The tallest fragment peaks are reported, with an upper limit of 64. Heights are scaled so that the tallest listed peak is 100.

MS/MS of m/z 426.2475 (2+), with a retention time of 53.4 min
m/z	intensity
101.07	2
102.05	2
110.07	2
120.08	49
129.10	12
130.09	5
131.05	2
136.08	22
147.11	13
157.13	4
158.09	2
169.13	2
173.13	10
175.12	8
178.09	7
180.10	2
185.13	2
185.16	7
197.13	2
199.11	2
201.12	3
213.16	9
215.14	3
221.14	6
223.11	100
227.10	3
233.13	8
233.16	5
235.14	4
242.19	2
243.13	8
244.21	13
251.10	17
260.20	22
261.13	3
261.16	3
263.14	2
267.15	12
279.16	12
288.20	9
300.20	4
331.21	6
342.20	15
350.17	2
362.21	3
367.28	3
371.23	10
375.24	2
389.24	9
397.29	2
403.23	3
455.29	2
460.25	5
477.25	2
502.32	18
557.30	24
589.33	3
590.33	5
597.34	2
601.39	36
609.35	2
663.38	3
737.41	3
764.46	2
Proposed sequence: SYVIELK (confident, 99%)
Mods: none
Calculated mass: 850.4800 Da
Matched intensity: 56%
Bonds covered: 6 of 6
From protein: Coronin (EHI_122800, C4M5M6)
Organism: Entamoeba histolytica
Precursor neutral mass: 850.480 Da
Matched peaks: 223.11: a2, 601.39: y5, 136.08: imm. Y, 260.20: y2, 502.32: y4, 251.10: b2, 342.20: internal VIE, 147.11: y1, 129.10: y1-H2O, 371.23: y3-H2O, 389.24: y3, 213.16: internal VI, 243.13: internal IE, 185.16: internal VI-CO, 130.09: y1-NH3, 235.14: internal YV-CO, 215.14: internal IE-CO, 102.05: imm. E, 242.19: y2-H2O, 764.46: y6, 350.17: b3, 263.14: internal YV, 455.29: internal VIEL

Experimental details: The analysed material came from Entamoeba histolytica HM-1:IMSS. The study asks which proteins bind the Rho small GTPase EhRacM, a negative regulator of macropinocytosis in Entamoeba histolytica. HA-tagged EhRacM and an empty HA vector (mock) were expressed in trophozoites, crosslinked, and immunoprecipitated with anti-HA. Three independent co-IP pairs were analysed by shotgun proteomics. The sample: strain: HM-1:IMSS; material: trophozoites; genotype: empty vector (pEhEx-HA mock); treatment: DSP crosslinking; medium: BIS medium; extract: anti-HA co-immunoprecipitation eluate. Protease: trypsin. Tandem mass spectra were obtained on Orbitrap Fusion Lumos.